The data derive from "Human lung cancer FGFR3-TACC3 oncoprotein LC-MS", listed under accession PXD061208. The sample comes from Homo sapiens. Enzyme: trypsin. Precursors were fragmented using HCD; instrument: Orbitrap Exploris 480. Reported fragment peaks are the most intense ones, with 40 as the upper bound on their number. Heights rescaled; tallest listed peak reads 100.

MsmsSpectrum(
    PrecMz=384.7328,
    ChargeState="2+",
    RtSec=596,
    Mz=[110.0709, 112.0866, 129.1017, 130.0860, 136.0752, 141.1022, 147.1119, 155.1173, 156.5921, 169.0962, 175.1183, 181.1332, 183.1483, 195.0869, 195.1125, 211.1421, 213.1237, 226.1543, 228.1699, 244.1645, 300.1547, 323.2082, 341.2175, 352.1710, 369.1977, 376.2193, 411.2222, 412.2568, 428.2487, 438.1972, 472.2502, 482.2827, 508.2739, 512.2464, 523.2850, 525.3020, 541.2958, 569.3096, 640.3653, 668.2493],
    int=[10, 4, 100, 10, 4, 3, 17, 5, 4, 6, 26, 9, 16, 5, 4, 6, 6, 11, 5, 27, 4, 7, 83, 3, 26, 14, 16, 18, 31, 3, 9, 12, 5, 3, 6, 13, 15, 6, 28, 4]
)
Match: KVEAPPK
Confidence: 0.99
Molecular formula: C35H61N9O10 | Precursor mass error: -4.0 ppm | Share of listed intensity explained: 73% | Bonds covered: 6 of 6 | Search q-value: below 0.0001 | Protein match: E3 SUMO-protein ligase CBX4 (CBX4, O00257) | Position in protein: 320-326 | Residues whose order the peaks leave open: none
Annotated peaks: 129.1017 is y1-H2O, 130.0860 is y1-NH3, 141.1022 is internal AP-CO, 147.1119 is y1, 169.0962 is internal AP, 195.1125 is internal PP, 211.1421 is b2-NH3, 226.1543 is y2-H2O, 228.1699 is b2, 244.1645 is y2, 300.1547 is internal VEA, 323.2082 is y3-H2O, 341.2175 is y3, 376.2193 is precursor-NH3++, 411.2222 is b4-NH3, 412.2568 is y4, 428.2487 is b4, 508.2739 is b5-NH3, 523.2850 is y5-H2O, 525.3020 is b5, 541.2958 is y5, 640.3653 is y6